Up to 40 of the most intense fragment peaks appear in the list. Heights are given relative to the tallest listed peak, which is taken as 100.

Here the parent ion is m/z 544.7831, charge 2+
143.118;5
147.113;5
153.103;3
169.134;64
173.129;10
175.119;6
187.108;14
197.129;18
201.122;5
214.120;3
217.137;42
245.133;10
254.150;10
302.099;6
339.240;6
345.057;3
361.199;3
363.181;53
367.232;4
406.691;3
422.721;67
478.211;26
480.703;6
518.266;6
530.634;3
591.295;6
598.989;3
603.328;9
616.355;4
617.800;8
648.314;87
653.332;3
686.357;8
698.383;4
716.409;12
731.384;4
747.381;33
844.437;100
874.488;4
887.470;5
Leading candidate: IMPVGIN[Deamidated]MGR - 0.99
Calculated monoisotopic mass: 1087.5518 Da | Precursor error: -0.2 ppm | Cleavages seen: 7 of 9 | Source protein: Probable alpha,alpha-trehalose-phosphate synthase [UDP-forming] 7 (TPS7, Q9LMI0) | Position in protein: 299-308 | Taxon: Arabidopsis thaliana
Peak assignments:
169.13	int(PV-CO)
175.12	y(1)
197.13	int(PV)
217.14	a(2)
245.13	b(2)
254.15	int(PVG)
363.18	y(3)
367.23	int(PVGI)
422.72	y(8)++
478.21	y(4)
591.30	y(5)
648.31	y(6)
747.38	y(7)
844.44	y(8)

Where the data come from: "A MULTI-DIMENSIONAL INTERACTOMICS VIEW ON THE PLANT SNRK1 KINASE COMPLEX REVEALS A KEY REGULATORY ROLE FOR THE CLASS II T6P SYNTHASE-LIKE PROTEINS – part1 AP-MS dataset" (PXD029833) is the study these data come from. The sample under study is from Arabidopsis thaliana. Peptides were generated by digestion with trypsin.